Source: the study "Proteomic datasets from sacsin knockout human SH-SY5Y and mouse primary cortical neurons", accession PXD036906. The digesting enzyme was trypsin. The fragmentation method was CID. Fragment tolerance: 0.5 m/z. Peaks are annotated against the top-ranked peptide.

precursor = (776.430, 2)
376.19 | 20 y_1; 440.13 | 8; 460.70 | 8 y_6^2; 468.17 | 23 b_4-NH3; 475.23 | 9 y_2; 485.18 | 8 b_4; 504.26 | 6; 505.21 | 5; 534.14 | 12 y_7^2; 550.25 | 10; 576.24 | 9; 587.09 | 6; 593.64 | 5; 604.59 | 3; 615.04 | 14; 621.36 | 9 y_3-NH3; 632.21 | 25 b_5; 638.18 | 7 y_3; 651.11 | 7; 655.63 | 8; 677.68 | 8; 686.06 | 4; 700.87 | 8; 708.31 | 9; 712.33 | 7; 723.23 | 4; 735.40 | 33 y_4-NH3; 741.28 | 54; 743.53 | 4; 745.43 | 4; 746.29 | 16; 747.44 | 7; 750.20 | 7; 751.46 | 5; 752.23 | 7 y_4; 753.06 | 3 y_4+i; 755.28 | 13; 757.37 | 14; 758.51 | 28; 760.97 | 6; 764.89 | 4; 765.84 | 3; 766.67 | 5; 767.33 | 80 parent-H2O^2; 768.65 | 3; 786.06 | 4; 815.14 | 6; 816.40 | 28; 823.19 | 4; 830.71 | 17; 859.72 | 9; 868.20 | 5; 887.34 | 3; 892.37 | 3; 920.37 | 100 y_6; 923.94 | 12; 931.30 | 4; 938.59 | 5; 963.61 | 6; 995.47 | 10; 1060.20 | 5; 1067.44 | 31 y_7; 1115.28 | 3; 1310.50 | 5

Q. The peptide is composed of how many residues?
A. 11 amino acid residues.

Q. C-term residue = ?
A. Lysine [K].

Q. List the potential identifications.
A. {"QIGWFPANYVK(+229.16)": "almost certain, 99%"}